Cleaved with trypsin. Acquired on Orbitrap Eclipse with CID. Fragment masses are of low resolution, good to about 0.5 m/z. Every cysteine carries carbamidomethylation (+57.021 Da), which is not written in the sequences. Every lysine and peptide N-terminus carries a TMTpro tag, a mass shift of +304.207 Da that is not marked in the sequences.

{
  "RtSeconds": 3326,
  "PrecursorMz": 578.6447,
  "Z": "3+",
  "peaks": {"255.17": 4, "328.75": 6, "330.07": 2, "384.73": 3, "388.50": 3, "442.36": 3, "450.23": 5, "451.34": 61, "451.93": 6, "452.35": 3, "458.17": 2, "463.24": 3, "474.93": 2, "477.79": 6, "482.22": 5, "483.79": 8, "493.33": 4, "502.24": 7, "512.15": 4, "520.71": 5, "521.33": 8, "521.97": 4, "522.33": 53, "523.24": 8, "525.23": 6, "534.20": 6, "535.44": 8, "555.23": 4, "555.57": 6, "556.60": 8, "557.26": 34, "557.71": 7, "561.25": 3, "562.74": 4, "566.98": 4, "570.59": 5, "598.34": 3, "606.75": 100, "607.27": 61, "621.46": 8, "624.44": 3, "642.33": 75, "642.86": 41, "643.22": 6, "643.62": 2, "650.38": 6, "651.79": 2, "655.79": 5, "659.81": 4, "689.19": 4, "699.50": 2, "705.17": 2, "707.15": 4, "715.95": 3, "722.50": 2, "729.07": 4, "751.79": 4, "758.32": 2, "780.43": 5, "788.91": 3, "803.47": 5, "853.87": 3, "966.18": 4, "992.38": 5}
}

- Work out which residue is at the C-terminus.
  Lysine, written K.

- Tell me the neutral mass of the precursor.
  First m/z − 1.00728, then × 3: 1732.912 Da.

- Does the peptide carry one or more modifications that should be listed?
  No, there is none to report.

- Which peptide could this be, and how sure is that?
  SNSEDEFVAK, probability 0.99

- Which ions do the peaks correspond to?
  606.75 -> b8^2, 642.33 -> b9^2, 451.34 -> y1, 522.33 -> y2, 557.26 -> b7^2, 621.46 -> y3, 523.24 -> y2 iso1, 722.50 -> b4

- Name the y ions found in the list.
  y1, y2 and y3.

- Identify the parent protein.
  serine-type D-Ala-D-Ala carboxypeptidase (KY5_3489c, A0A291QAI1), residues 744 to 753.

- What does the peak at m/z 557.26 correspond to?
  You are looking at b7^2 at m/z 557.26, which corresponds to the first 7 residues (SNSEDEF), charge 2+.

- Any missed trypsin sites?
  It has none.